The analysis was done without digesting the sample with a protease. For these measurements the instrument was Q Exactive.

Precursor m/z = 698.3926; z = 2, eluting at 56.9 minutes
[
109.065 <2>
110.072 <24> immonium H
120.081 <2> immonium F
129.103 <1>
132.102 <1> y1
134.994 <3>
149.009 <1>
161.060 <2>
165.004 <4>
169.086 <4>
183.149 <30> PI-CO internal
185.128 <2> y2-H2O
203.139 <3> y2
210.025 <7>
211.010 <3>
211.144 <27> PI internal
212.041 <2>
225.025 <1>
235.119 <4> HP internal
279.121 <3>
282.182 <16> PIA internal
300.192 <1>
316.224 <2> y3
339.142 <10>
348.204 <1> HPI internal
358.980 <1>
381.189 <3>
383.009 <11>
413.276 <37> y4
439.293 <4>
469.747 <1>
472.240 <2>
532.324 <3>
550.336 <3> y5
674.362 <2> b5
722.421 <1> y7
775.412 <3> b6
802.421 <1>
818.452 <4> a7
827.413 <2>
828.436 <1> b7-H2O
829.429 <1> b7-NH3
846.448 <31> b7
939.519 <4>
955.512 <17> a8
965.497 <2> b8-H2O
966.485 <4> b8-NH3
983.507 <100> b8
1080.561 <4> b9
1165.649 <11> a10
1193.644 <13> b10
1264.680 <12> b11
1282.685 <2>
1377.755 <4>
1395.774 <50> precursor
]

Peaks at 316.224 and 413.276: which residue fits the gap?
gap=97.052; residue=proline (P); residue mass=97.053

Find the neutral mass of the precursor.
That works out to 1394.771 Da: (m/z − 1.00728) × 2.

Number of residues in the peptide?
Residue count: 12.

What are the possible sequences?
QERFLTAHPIAL - high

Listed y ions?
y1, y2, y3, y4, y5 and y7.